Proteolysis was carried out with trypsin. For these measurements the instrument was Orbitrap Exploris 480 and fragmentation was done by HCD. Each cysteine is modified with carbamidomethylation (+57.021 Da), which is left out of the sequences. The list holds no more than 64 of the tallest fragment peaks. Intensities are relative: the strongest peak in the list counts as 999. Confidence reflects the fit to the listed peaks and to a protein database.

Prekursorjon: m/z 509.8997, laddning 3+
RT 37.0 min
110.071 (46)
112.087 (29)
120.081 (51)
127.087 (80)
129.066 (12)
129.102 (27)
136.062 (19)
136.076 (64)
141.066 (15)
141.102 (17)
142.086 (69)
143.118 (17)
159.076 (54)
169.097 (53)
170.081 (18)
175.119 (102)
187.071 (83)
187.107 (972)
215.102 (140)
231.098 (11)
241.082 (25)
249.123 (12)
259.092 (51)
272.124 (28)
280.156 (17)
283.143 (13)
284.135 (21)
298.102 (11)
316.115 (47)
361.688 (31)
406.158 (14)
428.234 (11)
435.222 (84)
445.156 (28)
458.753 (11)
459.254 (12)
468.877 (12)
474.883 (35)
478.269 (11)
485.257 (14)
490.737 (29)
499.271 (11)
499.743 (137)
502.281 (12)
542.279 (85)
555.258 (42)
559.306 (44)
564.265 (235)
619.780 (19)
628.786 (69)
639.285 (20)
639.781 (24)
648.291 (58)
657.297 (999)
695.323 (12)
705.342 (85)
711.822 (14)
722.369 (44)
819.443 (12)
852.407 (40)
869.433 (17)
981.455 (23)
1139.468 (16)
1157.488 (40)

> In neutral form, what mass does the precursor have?
A neutral mass of 1526.677 Da follows from (m/z − 1.00728) × 3.

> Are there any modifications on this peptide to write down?
None to report.

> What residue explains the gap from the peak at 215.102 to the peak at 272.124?
With a residue mass of 57.021, glycine (G) matches the gap of 57.022.

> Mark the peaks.
| m/z | ion |
|---|---|
| 657.297 | y12++ |
| 187.107 | a2 |
| 564.265 | y10++ |
| 215.102 | b2 |
| 499.743 | y9++ |
| 175.119 | y1 |
| 542.279 | y6-NH3 |
| 705.342 | y7-NH3 |
| 435.222 | y8++ |
| 187.071 | internal GE |
| 628.786 | y11++ |
| 136.076 | imm(Y) |
| 648.291 | y12-H2O++ |
| 159.076 | internal GE-CO |
| 120.081 | imm(F) |
| 259.092 | internal EE |
| 316.115 | internal GEE |
| 559.306 | y6 |
| 722.369 | y7 |
| 555.258 | y10-H2O++ |
| 852.407 | y8-NH3 |
| 361.688 | y7++ |
| 490.737 | y9-H2O++ |
| 112.087 | imm(R-NH3) |
| 272.124 | b3 |
| 445.156 | internal GEEE |
| 241.082 | internal EE-H2O |
| 981.455 | y9-NH3 |
| 619.780 | y11-H2O++ |
| 280.156 | y6++ |
| 869.433 | y8 |
| 485.257 | y5-NH3 |
| 406.158 | internal EEF |
| 502.281 | y5 |
| 428.234 | y4-NH3 |
| 298.102 | internal GEE-H2O |
| 231.098 | internal EE-CO |

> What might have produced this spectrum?
DVGEEEFYGGGGRR
Reliability: 99%
Other possibilities: none found